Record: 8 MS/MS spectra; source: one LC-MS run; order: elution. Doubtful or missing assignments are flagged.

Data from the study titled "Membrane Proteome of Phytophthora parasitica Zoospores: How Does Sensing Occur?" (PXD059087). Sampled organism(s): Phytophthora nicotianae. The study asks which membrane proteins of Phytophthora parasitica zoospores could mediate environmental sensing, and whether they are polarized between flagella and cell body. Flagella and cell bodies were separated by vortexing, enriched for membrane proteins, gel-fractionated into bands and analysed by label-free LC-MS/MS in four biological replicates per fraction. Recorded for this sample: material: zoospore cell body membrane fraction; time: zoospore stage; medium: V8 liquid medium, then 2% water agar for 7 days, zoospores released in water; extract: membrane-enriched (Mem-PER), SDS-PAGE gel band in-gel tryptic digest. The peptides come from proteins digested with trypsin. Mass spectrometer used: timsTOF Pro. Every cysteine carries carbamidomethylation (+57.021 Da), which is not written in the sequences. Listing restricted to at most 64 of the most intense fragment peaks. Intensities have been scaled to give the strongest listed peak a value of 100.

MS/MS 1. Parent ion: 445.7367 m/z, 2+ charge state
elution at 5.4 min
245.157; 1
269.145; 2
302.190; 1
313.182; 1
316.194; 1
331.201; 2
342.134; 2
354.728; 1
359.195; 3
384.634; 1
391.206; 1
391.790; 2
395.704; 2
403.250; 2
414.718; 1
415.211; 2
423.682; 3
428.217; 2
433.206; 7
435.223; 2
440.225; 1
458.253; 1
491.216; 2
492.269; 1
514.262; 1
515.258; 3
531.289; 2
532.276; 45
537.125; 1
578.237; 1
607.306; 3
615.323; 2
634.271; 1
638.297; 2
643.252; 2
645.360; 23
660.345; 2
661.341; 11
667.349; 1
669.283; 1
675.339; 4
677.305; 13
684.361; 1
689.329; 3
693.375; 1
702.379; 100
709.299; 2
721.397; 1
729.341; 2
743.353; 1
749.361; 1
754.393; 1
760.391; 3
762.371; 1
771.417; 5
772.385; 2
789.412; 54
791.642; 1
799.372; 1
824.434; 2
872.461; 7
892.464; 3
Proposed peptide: TSGIVEER
Confidence in the match: fairly high, 90%
Fragment ions:
245.157; 1 = ?
269.145; 2 = ?
302.190; 1 = ?
313.182; 1 = ?
316.194; 1 = ?
331.201; 2 = a4
342.134; 2 = ?
354.728; 1 = ?
359.195; 3 = b4
384.634; 1 = ?
391.206; 1 = ?
391.790; 2 = ?
395.704; 2 = ?
403.250; 2 = ?
414.718; 1 = ?
415.211; 2 = ?
423.682; 3 = ?
428.217; 2 = ?
433.206; 7 = y3
435.223; 2 = ?
440.225; 1 = ?
458.253; 1 = ?
491.216; 2 = ?
492.269; 1 = ?
514.262; 1 = y4-H2O
515.258; 3 = ?
531.289; 2 = ?
532.276; 45 = y4
537.125; 1 = ?
578.237; 1 = ?
607.306; 3 = ?
615.323; 2 = ?
634.271; 1 = ?
638.297; 2 = ?
643.252; 2 = ?
645.360; 23 = y5
660.345; 2 = ?
661.341; 11 = ?
667.349; 1 = ?
669.283; 1 = ?
675.339; 4 = ?
677.305; 13 = ?
684.361; 1 = y6-H2O
689.329; 3 = ?
693.375; 1 = ?
702.379; 100 = y6
709.299; 2 = ?
721.397; 1 = ?
729.341; 2 = ?
743.353; 1 = ?
749.361; 1 = ?
754.393; 1 = ?
760.391; 3 = ?
762.371; 1 = ?
771.417; 5 = ?
772.385; 2 = y7-NH3
789.412; 54 = y7
791.642; 1 = ?
799.372; 1 = ?
824.434; 2 = ?
872.461; 7 = ?
892.464; 3 = ?

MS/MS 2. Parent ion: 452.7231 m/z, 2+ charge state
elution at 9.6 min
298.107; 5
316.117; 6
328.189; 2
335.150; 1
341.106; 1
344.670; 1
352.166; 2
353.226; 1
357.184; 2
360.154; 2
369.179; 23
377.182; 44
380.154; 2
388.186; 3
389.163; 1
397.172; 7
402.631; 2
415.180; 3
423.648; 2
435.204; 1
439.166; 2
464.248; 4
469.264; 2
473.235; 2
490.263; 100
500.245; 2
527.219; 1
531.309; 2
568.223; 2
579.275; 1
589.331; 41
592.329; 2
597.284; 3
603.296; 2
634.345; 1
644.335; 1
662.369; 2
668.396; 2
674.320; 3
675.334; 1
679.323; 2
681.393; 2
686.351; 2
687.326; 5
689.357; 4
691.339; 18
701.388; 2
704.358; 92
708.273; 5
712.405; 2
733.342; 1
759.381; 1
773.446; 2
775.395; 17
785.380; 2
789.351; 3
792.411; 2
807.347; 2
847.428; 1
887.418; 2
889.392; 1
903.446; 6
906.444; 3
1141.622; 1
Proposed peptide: EADVISDR
Confidence in the match: fairly high, 95%
Fragment ions:
298.107; 5 = b3-H2O
316.117; 6 = b3
328.189; 2 = int. DVI
335.150; 1 = ?
341.106; 1 = ?
344.670; 1 = ?
352.166; 2 = ?
353.226; 1 = ?
357.184; 2 = ?
360.154; 2 = y3-NH3
369.179; 23 = ?
377.182; 44 = y3
380.154; 2 = ?
388.186; 3 = ?
389.163; 1 = ?
397.172; 7 = b4-H2O
402.631; 2 = ?
415.180; 3 = b4
423.648; 2 = ?
435.204; 1 = ?
439.166; 2 = ?
464.248; 4 = ?
469.264; 2 = ?
473.235; 2 = y4-NH3
490.263; 100 = y4
500.245; 2 = ?
527.219; 1 = ?
531.309; 2 = ?
568.223; 2 = ?
579.275; 1 = ?
589.331; 41 = y5
592.329; 2 = ?
597.284; 3 = b6-H2O
603.296; 2 = ?
634.345; 1 = ?
644.335; 1 = ?
662.369; 2 = ?
668.396; 2 = ?
674.320; 3 = ?
675.334; 1 = ?
679.323; 2 = ?
681.393; 2 = ?
686.351; 2 = y6-H2O
687.326; 5 = y6-NH3
689.357; 4 = ?
691.339; 18 = ?
701.388; 2 = ?
704.358; 92 = y6
708.273; 5 = ?
712.405; 2 = ?
733.342; 1 = ?
759.381; 1 = ?
773.446; 2 = ?
775.395; 17 = y7
785.380; 2 = ?
789.351; 3 = ?
792.411; 2 = ?
807.347; 2 = ?
847.428; 1 = ?
887.418; 2 = ?
889.392; 1 = ?
903.446; 6 = ?
906.444; 3 = ?
1141.622; 1 = ?

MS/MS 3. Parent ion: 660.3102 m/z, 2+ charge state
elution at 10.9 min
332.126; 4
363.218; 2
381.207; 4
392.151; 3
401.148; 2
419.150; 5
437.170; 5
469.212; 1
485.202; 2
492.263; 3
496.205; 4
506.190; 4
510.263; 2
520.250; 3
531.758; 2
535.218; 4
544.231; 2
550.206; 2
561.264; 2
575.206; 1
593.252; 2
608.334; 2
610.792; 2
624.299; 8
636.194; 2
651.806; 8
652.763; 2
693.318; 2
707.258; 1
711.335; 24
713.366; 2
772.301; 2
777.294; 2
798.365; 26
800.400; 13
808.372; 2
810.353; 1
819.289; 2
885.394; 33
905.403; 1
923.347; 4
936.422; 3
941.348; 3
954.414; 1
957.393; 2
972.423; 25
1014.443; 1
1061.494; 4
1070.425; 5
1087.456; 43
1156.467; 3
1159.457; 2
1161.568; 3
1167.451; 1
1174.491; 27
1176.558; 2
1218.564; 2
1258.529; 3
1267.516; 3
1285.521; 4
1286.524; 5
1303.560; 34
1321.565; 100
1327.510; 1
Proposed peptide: no reliable match

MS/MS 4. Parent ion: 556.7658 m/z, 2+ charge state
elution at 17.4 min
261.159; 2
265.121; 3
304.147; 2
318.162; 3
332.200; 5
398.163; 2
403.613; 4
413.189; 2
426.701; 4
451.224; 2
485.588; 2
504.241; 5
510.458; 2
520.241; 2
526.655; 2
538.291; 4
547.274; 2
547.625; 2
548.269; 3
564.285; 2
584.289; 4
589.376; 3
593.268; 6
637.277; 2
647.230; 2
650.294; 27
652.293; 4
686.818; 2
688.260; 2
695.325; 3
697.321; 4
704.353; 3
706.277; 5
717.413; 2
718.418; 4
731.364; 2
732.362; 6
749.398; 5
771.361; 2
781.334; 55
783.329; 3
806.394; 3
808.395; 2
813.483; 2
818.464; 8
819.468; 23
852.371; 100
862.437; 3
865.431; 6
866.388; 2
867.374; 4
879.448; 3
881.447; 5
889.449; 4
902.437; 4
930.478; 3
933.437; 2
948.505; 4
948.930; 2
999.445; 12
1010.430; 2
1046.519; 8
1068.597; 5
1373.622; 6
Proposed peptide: LFAMGCGGTAK
Confidence in the match: fairly high, 90%
Fragment ions:
261.159; 2 = b2
265.121; 3 = ?
304.147; 2 = ?
318.162; 3 = ?
332.200; 5 = b3
398.163; 2 = ?
403.613; 4 = ?
413.189; 2 = ?
426.701; 4 = ?
451.224; 2 = ?
485.588; 2 = ?
504.241; 5 = ?
510.458; 2 = ?
520.241; 2 = ?
526.655; 2 = ?
538.291; 4 = ?
547.274; 2 = ?
547.625; 2 = ?
548.269; 3 = ?
564.285; 2 = ?
584.289; 4 = ?
589.376; 3 = ?
593.268; 6 = y6
637.277; 2 = ?
647.230; 2 = ?
650.294; 27 = y7
652.293; 4 = ?
686.818; 2 = ?
688.260; 2 = ?
695.325; 3 = ?
697.321; 4 = ?
704.353; 3 = ?
706.277; 5 = ?
717.413; 2 = ?
718.418; 4 = ?
731.364; 2 = ?
732.362; 6 = ?
749.398; 5 = ?
771.361; 2 = ?
781.334; 55 = y8
783.329; 3 = ?
806.394; 3 = ?
808.395; 2 = ?
813.483; 2 = ?
818.464; 8 = ?
819.468; 23 = ?
852.371; 100 = y9
862.437; 3 = ?
865.431; 6 = ?
866.388; 2 = ?
867.374; 4 = ?
879.448; 3 = ?
881.447; 5 = ?
889.449; 4 = ?
902.437; 4 = ?
930.478; 3 = ?
933.437; 2 = ?
948.505; 4 = ?
948.930; 2 = ?
999.445; 12 = y10
1010.430; 2 = ?
1046.519; 8 = ?
1068.597; 5 = ?
1373.622; 6 = ?

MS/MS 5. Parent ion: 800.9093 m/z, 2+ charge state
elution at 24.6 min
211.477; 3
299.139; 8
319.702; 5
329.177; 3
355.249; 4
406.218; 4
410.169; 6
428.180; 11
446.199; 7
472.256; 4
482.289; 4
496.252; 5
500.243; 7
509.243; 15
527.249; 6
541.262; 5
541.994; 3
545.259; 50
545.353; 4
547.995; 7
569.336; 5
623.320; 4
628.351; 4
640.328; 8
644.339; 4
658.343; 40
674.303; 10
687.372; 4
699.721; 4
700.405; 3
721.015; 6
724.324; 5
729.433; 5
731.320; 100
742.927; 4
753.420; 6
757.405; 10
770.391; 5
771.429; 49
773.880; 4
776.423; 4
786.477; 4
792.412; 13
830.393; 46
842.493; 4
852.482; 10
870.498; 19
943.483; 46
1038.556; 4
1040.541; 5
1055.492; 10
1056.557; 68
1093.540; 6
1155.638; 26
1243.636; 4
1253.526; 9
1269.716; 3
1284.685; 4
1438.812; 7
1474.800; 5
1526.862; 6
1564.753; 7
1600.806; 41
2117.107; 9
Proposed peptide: unidentified

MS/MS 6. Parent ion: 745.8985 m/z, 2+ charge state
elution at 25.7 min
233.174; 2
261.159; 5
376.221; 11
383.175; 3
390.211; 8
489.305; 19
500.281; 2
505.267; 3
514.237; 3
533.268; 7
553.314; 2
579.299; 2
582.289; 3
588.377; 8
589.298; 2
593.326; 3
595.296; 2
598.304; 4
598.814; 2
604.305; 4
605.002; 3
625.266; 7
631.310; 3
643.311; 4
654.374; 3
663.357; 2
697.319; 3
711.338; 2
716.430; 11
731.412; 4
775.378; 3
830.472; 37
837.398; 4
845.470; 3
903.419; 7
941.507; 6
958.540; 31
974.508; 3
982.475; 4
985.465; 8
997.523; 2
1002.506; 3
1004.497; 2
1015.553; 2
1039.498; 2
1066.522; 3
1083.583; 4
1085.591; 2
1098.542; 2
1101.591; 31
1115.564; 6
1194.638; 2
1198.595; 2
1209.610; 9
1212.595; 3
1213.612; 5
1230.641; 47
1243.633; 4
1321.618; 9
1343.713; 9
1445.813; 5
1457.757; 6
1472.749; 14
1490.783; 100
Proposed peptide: unassigned

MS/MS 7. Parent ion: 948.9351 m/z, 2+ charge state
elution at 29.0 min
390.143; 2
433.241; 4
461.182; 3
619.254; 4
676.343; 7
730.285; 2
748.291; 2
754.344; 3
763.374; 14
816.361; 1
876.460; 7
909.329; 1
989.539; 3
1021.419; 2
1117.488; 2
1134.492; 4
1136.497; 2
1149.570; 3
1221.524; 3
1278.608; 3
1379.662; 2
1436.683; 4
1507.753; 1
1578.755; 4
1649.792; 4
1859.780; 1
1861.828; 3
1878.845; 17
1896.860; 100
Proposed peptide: unassigned

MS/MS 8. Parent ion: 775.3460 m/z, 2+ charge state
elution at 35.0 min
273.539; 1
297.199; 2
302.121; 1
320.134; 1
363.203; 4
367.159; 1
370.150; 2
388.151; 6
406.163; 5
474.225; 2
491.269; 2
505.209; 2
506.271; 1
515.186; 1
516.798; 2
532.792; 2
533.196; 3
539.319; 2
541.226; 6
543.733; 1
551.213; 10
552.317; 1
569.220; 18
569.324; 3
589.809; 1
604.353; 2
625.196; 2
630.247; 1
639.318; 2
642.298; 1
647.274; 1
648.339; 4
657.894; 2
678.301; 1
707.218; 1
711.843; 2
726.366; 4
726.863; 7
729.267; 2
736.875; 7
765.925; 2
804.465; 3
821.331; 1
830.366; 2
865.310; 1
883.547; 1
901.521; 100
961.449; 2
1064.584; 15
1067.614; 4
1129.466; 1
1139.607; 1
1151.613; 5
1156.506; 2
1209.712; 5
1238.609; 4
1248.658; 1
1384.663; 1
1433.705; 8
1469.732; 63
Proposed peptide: unknown